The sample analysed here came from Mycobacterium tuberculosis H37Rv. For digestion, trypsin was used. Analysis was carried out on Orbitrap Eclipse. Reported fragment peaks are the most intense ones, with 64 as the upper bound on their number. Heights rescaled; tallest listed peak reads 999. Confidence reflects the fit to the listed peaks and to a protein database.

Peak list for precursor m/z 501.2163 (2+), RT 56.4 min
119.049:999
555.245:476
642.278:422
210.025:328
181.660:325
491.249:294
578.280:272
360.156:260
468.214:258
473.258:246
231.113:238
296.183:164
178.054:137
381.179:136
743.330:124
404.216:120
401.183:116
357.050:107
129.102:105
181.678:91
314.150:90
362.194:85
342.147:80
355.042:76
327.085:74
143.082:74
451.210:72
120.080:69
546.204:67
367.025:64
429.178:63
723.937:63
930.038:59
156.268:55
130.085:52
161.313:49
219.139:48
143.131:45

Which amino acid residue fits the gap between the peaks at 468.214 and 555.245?
With a residue mass of 87.032, serine (S) matches the gap of 87.031.

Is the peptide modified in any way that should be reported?
Yes: cyclisation to pyroglutamate on the N-terminus and oxidation on M8.

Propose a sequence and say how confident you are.
(pyro)-QFTSSSSM(ox)K
Match probability: 0.99

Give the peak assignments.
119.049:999 ?
555.245:476 y5
642.278:422 y6
210.025:328 ?
181.660:325 ?
491.249:294 y5-CH4SO
578.280:272 y6-CH4SO
360.156:260 b3
468.214:258 y4
473.258:246 ?
231.113:238 a2
296.183:164 ?
178.054:137 ?
381.179:136 y3
743.330:124 y7
404.216:120 y4-CH4SO
401.183:116 ?
357.050:107 ?
129.102:105 y1-H2O
181.678:91 ?
314.150:90 ?
362.194:85 ?
342.147:80 b3-H2O
355.042:76 ?
327.085:74 ?
143.082:74 ?
451.210:72 ?
120.080:69 imm(F)
546.204:67 ?
367.025:64 ?
429.178:63 b4-H2O
723.937:63 ?
930.038:59 ?
156.268:55 ?
130.085:52 y1-NH3
161.313:49 ?
219.139:48 ?
143.131:45 ?